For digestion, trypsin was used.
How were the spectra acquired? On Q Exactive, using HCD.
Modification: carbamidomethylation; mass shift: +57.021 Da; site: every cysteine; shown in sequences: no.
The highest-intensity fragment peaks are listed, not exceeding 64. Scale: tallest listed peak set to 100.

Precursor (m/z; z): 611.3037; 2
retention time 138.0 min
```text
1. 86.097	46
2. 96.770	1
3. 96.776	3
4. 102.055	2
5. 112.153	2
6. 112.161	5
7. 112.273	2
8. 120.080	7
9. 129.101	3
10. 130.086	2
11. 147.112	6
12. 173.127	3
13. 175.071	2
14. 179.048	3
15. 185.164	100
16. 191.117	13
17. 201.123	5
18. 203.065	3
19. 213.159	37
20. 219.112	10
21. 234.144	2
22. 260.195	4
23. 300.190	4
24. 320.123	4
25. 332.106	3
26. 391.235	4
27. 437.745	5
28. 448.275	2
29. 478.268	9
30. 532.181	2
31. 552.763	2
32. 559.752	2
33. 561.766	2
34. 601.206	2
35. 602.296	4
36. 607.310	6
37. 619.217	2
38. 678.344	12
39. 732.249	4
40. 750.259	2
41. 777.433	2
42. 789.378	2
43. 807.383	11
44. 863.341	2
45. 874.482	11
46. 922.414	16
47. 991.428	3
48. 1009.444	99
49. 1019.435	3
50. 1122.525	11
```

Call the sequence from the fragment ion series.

The 2+ precursor ion, m/z 611.3037, has neutral mass 1220.593 Da.

We read the y series from the C-terminus, starting from water plus a proton (19.018):
y1 147.112: +128.094 = K
y2 260.195: +113.083 = L/I
y3 391.235: +131.040 = M
y ion 678.344: +287.109 = a mass that would fit T + W
y ion 807.383: +129.039 = E
y ion 922.414: +115.031 = D
y ion 1009.444: +87.030 = S
y ion 1122.525: +113.081 = L/I
Step from the last y ion to MH+: 99.08 = V

b series | from N-terminus | start H+ (1.007):
b2 213.159: +212.152 = a mass that would fit L/I + V
b3 300.190: +87.031 = S

Putting the steps together: VLSDE[287.109 Da]MLK. This is not a full sequence. Leu and Ile weigh the same, so both are written L.

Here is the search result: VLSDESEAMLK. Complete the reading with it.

Gap 287.109 -> SEA (287.112)
Calculated mass 1220.596 Da; observed 1220.593 Da.

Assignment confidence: very strong, 99%
Interpreted peaks: 185.164 -> a2, 1009.444 -> y9, 86.097 -> imm L/I, 213.159 -> b2, 922.414 -> y8, 678.344 -> y6, 807.383 -> y7, 1122.525 -> y10, 147.112 -> y1, 201.123 -> int LS, 602.296 -> parent-H2O++, 260.195 -> y2, 300.190 -> b3, 391.235 -> y3, 991.428 -> y9-H2O, 203.065 -> int SD, 332.106 -> int SDE, 173.127 -> int LS-CO, 129.101 -> y1-H2O, 789.378 -> y7-H2O, 561.766 -> y10++, 552.763 -> y10-H2O++, 102.055 -> imm E, 130.086 -> y1-NH3, 175.071 -> int SD-CO